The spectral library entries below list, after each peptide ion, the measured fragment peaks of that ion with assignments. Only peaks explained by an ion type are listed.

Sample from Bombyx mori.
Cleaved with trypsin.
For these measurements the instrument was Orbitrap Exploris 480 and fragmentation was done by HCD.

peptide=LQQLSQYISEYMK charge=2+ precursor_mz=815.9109
198.087   50 SQ-H2O internal
201.123   90 LS internal
214.155   240 a2
216.098   132 SQ internal
217.081   48 SE internal
225.124   309 b2-NH3
242.150   1000 b2
257.125   144 QQ internal
278.153   186 y2
311.171   71 QLS-H2O internal
329.182   80 QLS internal
353.182   176 b3-NH3
370.209   456 b3
379.161   118 SQY internal
380.145   127 SEY internal
405.212   45 QYI internal
441.216   265 y3
483.294   56 b4
492.245   83 LSQY internal
657.292   537 y5
686.337   97 y11-H2O²⁺
750.370   56 y12-H2O²⁺
750.862   60 y12-NH3²⁺
770.377   279 y6
933.442   332 y7
1044.478   113 y8-NH3
1061.504   128 y8
1130.524   52 y9-H2O
1131.507   44 y9-NH3
1148.531   607 y9
1261.618   328 y10
1371.670   54 y11-H2O
1372.652   195 y11-NH3
1389.675   267 y11
1500.709   44 y12-NH3
Confidence: high